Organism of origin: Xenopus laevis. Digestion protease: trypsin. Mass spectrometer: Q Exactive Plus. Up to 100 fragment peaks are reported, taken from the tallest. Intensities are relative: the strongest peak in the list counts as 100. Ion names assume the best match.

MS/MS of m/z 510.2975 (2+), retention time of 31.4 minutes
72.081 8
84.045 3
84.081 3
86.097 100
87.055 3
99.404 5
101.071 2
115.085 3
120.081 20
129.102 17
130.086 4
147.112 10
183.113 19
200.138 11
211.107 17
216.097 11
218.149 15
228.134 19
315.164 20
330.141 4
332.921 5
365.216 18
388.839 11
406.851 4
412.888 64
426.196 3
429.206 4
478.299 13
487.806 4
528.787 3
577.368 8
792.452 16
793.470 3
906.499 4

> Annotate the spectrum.
147.11  y1 +K
218.15  y2 +A
365.22  y3 +F
478.30  y4 +I
577.37  y5 +V
792.45  y7 +SQ
906.50  y8 +N
228.13  b2 +LN
315.16  b3 +S
129.10  y1-H2O
130.09  y1-NH3
211.11  b2-NH3
426.20  b4-NH3
200.14  a2
216.10  int. SQ
330.14  int. NSQ
429.21  int. NSQV
72.08  imm V
84.05  imm Q-NH3
84.08  imm K-NH3
86.10  imm L/I
87.06  imm N
101.07  imm Q
120.08  imm F

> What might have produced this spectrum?
1. LNSQVIFAK - 0.99

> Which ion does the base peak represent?
Assignment for m/z 86.097: imm L/I, i.e. the immonium ion of leucine or isoleucine.

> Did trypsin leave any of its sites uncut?
Zero.

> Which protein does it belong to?
deoxyhypusine synthase (dhps.L, A0A8J0UWU9), residues 271 to 279 (other genes whose proteins hold it: 2).